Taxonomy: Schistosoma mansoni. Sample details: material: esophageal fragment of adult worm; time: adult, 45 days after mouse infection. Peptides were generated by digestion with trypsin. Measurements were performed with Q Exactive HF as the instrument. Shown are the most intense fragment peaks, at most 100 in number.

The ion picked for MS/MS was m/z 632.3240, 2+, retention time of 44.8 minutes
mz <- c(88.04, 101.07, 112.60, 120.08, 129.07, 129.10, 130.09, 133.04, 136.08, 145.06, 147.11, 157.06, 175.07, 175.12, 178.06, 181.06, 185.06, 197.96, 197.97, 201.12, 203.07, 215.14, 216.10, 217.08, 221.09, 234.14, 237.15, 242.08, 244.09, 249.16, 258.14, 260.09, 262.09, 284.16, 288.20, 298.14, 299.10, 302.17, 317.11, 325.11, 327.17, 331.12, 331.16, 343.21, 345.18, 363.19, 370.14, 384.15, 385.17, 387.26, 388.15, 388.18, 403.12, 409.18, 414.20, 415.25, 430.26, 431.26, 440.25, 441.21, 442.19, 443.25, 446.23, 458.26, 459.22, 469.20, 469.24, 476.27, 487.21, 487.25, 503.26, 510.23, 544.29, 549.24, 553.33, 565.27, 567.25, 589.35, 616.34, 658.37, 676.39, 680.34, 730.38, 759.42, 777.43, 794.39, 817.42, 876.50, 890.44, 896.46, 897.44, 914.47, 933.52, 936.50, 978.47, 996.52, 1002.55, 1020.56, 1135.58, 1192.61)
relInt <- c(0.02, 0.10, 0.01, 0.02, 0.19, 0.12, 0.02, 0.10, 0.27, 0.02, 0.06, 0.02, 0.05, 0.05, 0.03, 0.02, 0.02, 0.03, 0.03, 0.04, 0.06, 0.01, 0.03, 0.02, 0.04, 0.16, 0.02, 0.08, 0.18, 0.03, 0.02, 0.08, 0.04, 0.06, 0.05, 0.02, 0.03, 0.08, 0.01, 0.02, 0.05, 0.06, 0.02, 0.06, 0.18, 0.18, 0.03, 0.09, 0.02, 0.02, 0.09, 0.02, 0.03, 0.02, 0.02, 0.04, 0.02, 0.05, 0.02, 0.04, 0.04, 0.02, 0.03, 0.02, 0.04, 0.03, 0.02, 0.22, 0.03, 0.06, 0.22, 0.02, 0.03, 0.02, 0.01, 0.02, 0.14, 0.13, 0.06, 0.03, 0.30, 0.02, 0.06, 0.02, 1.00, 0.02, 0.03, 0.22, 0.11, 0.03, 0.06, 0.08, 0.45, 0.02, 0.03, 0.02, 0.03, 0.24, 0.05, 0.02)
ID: AGDSGVTSLIESK
Match probability: 99%
Modified residues: none
Molecular formula: C52H90N14O22
Backbone bonds with an ion: 12 of 12
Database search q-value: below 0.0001
Annotation: 777.43 -> y7+; 933.52 -> y9+; 676.39 -> y6+; 1020.56 -> y10+; 876.50 -> y8+; 476.27 -> y4+; 129.07 -> b2+; 244.09 -> b3+; 363.19 -> y3+; 345.18 -> y3-H2O+; 234.14 -> y2+; 589.35 -> y5+; 129.10 -> y1-H2O+; 101.07 -> a2+; 388.15 -> b5+; 260.09 -> int GDS; 242.08 -> int GDS-H2O; 302.17 -> int TSL; 284.16 -> int TSL-H2O; 147.11 -> y1+; 203.07 -> int DS; 331.12 -> b4+; 175.07 -> int DS-CO; 1135.58 -> y11+; 459.22 -> a6+; 201.12 -> int VT; 415.25 -> int TSLI; 216.10 -> a3+; 469.20 -> b6-H2O+; 487.21 -> b6+; 370.14 -> b5-H2O+; 658.37 -> y6-H2O+; 1002.55 -> y10-H2O+; 759.42 -> y7-H2O+; 258.14 -> int GVT; 443.25 -> int SLIE; 145.06 -> int SG; 1192.61 -> y12+; 88.04 -> imm(D); 185.06 -> int DS-H2O; 458.26 -> y4-H2O+; 130.09 -> y1-NH3+; 217.08 -> int ES; 317.11 -> int GDSG
Probable second peptide in the scan: YGYITC(+57.02)C(+57.02)PSNLGTSM(+15.99)R, charge 3, m/z 632.61; its peaks: 175.12 -> y1+; 221.09 -> b2+; 384.15 -> b3+; 409.18 -> y3+; 510.23 -> y4+; 567.25 -> y5+; 680.34 -> y6+; 794.39 -> y7+; 978.47 -> y9+